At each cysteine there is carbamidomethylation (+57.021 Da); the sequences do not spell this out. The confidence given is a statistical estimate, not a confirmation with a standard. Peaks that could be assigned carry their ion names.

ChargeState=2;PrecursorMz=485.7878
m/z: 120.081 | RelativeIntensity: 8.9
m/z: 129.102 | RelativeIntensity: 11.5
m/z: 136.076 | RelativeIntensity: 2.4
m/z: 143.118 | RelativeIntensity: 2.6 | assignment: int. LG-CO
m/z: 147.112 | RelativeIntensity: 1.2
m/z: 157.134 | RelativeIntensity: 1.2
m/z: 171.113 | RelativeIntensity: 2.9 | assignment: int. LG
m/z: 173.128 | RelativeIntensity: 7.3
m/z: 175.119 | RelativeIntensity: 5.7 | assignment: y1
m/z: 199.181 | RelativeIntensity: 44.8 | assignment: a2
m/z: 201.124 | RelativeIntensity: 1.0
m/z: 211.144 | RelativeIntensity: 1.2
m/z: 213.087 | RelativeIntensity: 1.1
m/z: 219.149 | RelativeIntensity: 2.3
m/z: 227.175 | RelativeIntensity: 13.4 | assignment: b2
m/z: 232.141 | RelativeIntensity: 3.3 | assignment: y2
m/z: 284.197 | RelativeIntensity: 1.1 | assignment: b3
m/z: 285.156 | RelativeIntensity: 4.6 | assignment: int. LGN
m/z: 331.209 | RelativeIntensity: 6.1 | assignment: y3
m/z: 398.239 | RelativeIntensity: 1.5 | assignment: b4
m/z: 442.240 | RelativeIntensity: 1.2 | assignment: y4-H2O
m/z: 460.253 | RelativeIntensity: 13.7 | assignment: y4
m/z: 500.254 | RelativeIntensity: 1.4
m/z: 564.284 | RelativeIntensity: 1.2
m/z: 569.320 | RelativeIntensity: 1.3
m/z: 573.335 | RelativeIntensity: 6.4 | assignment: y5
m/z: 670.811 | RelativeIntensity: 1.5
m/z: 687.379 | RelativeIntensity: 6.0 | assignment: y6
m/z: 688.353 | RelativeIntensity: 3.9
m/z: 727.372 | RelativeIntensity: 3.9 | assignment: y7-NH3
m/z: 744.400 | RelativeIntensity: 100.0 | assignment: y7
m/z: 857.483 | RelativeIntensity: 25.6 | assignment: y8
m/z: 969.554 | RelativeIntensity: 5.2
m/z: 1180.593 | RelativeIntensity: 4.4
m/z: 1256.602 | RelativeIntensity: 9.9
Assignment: ILGNIEVGR
Match confidence: 99%
Mass error: +0.3 ppm
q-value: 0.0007
Organism: Escherichia coli
Residues whose order the peaks leave open: none

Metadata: Organism(s): Escherichia coli. The study asks which proteins localize E. coli mRNAs to the cell poles. Polar transcripts tagged with MS2 binding sites, or an untagged binding-site control, were expressed in a minicell-producing strain. Proteins bound to MS2-GFP were pulled down from purified minicells with anti-GFP and identified by LC-MS/MS. Sample conditions: strain: chi1488 (minicell-producing); material: minicells (cell poles); extract: anti-GFP pull-down of MS2-GFP-bound RNA, on-bead tryptic digest. Digestion protease: trypsin. Measurements were performed with Q Exactive Plus as the instrument. These are deconvoluted peaks, so an ion of higher charge, the precursor included, can appear at its 1+ m/z.